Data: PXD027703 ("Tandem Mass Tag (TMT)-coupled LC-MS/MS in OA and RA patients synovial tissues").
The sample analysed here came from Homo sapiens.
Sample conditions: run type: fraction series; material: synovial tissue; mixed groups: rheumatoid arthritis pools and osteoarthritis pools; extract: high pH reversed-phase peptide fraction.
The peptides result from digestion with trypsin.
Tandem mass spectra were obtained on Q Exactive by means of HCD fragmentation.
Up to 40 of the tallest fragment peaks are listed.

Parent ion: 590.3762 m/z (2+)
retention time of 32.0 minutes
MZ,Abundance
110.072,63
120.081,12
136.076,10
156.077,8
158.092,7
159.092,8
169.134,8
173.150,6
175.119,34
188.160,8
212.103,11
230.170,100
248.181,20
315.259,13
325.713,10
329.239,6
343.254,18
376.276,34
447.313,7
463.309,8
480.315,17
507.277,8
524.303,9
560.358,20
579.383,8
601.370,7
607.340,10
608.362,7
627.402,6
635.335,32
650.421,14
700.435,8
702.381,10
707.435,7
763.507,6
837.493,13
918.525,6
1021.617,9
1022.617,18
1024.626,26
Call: (tmt)-LHVAILER
Reliability: 99%
Mods: a TMT 6/10/11-plex tag on the N-terminus
Calculated mass: 1178.7338 Da
Precursor error: +3.4 ppm
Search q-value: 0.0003
Neutral mass: 1178.738 Da
Order not fixed by the main ion series: L6-E7
Peak identities:
m/z 230.170: whole tag
m/z 110.072: immonium H
m/z 175.119: y(1)
m/z 343.254: b(1)
m/z 480.315: b(2)
m/z 650.421: b(4)
m/z 315.259: a(1)
m/z 837.493: y(7)
m/z 325.713: b(4)^2
m/z 700.435: y(6)
m/z 579.383: b(3)
m/z 601.370: y(5)
m/z 158.092: y(1)-NH3
m/z 763.507: b(5)